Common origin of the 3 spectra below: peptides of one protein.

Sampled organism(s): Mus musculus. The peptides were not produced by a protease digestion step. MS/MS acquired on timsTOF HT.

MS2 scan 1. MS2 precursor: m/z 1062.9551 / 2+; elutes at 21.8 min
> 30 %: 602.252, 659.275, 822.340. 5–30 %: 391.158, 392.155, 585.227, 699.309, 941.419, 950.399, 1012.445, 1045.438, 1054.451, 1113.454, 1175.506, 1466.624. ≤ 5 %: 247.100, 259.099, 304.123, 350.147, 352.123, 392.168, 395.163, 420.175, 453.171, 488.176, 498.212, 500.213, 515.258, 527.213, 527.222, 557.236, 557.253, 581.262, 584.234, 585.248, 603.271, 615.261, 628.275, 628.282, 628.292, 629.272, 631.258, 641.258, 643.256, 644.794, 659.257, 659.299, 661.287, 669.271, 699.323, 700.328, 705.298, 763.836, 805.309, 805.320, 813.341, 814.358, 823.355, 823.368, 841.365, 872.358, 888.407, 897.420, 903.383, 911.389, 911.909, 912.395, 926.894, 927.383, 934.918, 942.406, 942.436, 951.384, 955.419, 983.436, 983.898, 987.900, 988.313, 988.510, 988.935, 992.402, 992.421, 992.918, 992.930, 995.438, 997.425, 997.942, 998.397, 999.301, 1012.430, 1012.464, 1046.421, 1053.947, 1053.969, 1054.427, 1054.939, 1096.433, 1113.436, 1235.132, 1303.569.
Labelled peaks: {"y3 +GGN": 247.100, "y4 +G": 304.123, "y5 +S": 391.158, "y7 +PN": 602.252, "y8 +G": 659.275, "y9 +Y": 822.340, "y10 +Q": 950.399, "y11 +Y": 1113.454, "y18++": 934.918, "y19++ +D": 992.421, "b3 +[Acetyl]-VDY": 420.175, "b4 +H": 557.236, "b5 +A": 628.275, "b6 +A": 699.309, "b7 +N": 813.341, "b8 +Q": 941.419, "b9 +A": 1012.445, "b10 +Y": 1175.506, "b11 +Q": 1303.569, "b12 +Y": 1466.624, "b16++": 911.389, "y6-NH3": 488.176, "y7-H2O": 584.234, "y7-NH3": 585.227, "y8-H2O": 641.258, "y9-NH3": 805.309, "y11-NH3": 1096.433, "y19-NH3++": 983.898, "b9-NH3": 995.438, "precursor-H2O++": 1053.947, "precursor-NH3++": 1054.451, "y19++ M+1": 992.930}
Proposed peptides:
- [Acetyl]-VDYHAANQAYQYGPNSGGGN: 99%

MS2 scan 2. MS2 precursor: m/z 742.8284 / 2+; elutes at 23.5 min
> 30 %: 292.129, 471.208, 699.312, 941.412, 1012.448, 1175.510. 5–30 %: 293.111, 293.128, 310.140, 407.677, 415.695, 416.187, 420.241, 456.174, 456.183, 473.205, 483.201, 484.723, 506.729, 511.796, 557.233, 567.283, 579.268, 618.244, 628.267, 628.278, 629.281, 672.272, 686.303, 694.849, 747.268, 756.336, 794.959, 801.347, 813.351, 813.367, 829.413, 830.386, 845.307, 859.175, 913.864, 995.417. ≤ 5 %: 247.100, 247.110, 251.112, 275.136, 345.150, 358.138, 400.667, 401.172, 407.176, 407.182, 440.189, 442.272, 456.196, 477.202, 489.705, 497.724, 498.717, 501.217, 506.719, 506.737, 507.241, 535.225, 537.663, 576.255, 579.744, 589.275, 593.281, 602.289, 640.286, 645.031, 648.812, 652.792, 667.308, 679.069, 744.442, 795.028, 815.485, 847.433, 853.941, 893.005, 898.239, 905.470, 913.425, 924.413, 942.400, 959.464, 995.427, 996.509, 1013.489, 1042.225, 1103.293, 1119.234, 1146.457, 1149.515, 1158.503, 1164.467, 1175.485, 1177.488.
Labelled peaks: {"y2 +QY": 310.140, "y3 +Y": 473.205, "b4": 557.233, "b5 +A": 628.278, "b6 +A": 699.312, "b7 +N": 813.351, "b7++": 407.182, "b8 +Q": 941.412, "b8++": 471.208, "b9 +A": 1012.448, "b9++": 506.729, "b10 +Y": 1175.510, "y2-H2O": 292.129, "y2-NH3": 293.111, "y3-NH3": 456.174, "b9-NH3": 995.417, "b9-H2O++": 497.724, "b10-NH3": 1158.503, "b10-NH3++": 579.744}
Proposed peptides:
- [Acetyl]-VDYHAANQAYQY: 99%

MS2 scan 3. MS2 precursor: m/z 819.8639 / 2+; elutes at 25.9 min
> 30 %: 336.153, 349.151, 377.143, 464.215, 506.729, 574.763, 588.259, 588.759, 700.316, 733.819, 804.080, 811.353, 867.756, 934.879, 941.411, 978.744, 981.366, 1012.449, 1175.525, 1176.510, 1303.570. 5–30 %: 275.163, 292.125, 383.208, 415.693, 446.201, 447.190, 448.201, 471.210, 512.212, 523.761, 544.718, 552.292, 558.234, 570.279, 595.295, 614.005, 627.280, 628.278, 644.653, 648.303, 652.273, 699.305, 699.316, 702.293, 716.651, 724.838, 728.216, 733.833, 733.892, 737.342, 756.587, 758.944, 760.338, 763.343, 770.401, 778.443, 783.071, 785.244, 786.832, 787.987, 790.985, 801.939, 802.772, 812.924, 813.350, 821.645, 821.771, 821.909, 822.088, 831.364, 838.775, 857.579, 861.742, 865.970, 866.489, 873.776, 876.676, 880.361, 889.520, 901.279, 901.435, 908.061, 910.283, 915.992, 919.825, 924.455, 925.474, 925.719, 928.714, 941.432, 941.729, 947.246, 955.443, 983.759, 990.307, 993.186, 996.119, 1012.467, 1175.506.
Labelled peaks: {"y3 +YGP": 336.153, "y4 +Q": 464.215, "y5 +Y": 627.280, "b5": 628.278, "b6 +A": 699.305, "b7 +N": 813.350, "b8 +Q": 941.411, "b8++": 471.210, "b9 +A": 1012.449, "b9++": 506.729, "b10 +Y": 1175.506, "b10++": 588.259, "b11 +Q": 1303.570, "b12++ +Y": 733.819, "y4-H2O": 446.201, "y4-NH3": 447.190, "precursor-NH3++": 811.353, "int(QYG)": 349.151, "int(YQYG)": 512.212, "b10++ M+1": 588.759}
Proposed peptides:
- [Acetyl]-VDYHAANQAYQYGP: 99%

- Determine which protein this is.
  Alpha-actinin-4 (Actn4, P57780).

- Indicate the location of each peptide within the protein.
  VDYHAANQAYQY (2-13), VDYHAANQAYQYGP (2-15), VDYHAANQAYQYGPNSGGGN (2-21).

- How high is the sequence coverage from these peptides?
  The protein has 912 residues and they cover 20 of them (2%).